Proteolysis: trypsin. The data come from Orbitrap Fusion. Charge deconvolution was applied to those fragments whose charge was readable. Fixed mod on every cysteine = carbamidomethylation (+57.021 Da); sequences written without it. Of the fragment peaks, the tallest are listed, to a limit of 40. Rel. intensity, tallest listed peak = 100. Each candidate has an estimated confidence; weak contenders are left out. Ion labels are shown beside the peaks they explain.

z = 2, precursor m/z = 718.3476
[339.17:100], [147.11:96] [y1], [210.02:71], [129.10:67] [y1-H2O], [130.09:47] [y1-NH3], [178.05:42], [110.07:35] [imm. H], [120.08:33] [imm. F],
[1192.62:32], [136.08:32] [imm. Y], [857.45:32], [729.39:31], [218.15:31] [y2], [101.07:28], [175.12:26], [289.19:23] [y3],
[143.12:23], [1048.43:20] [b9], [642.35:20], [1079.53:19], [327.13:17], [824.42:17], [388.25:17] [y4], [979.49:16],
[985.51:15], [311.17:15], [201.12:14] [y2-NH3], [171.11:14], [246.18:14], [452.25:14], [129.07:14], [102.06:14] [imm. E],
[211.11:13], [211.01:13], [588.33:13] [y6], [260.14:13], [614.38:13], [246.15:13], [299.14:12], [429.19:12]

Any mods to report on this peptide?
None.

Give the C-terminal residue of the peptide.
Lysine [K].

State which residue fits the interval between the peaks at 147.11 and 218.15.
That is a gap of 71.04, so it matches alanine (A) (residue mass 71.04).

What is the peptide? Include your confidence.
{"FDGHDYLAEVAAK": "almost certain, 99%"}

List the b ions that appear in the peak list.
b9.

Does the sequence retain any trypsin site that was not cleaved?
No missed sites.

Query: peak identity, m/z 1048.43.
m/z 1048.43 is assigned as b9, that is, the first 9 residues (FDGHDYLAE), charge 1+.

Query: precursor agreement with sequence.
The m/z calculates to 718.3462, so the error is +1.9 ppm.